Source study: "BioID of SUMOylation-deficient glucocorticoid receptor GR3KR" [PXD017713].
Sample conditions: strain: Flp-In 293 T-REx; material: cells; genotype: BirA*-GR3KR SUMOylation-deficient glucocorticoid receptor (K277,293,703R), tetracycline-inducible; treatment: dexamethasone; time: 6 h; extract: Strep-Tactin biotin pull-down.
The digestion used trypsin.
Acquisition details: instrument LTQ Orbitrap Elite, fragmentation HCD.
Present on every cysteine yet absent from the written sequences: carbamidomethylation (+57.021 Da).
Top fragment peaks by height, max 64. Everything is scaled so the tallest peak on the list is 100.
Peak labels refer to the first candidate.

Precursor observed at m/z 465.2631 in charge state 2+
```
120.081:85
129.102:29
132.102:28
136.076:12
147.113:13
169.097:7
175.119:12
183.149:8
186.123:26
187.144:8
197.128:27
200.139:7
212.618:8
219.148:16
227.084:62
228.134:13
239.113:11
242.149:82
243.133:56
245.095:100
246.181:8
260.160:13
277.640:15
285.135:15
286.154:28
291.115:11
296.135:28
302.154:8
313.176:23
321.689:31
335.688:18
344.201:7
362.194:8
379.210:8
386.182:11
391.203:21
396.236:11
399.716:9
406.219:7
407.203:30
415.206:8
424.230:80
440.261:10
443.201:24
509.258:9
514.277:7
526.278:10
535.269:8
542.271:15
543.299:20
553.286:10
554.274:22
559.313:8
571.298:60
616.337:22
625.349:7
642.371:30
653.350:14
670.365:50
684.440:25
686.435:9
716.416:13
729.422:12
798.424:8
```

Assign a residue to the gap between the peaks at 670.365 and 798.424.
It works out to 128.059, which fits glutamine (Q) (residue mass 128.059).

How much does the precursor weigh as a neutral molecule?
With 1.00728 as the proton mass, (m/z − 1.00728) × 2 = 928.512 Da.

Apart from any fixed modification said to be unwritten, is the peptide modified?
No, none to report.

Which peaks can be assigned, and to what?
F immonium at 120.081; y1 at 132.102; b2-NH3 at 169.097; b2 at 186.123; internal VQ-CO at 200.139; b4^2 at 212.618; internal VQ at 228.134; internal TH at 239.113; y2-H2O at 242.149; y2-NH3 at 243.133; y2 at 260.160; b5-NH3^2 at 277.640; internal HF at 285.135; b5^2 at 286.154; internal GTH at 296.135; b6^2 at 335.688; internal THF at 386.182; b7-NH3^2 at 391.203; a4 at 396.236; b7^2 at 399.716; b4-H2O at 406.219; b4-NH3 at 407.203; b4 at 424.230; internal GTHF at 443.201; a5 at 543.299; b5-H2O at 553.286; b5-NH3 at 554.274; b5 at 571.298; a6 at 642.371; b6 at 670.365; b7 at 798.424

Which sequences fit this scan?
1) KGTHFVQL (prob. 0.95)

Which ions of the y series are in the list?
y1 and y2.

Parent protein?
Methylcrotonoyl-CoA carboxylase beta chain, mitochondrial (MCCC2, Q9HCC0), residues 383 to 390.

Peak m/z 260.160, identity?
You are looking at y2 at m/z 260.160, which corresponds to the last 2 residues (QL), charge 1+.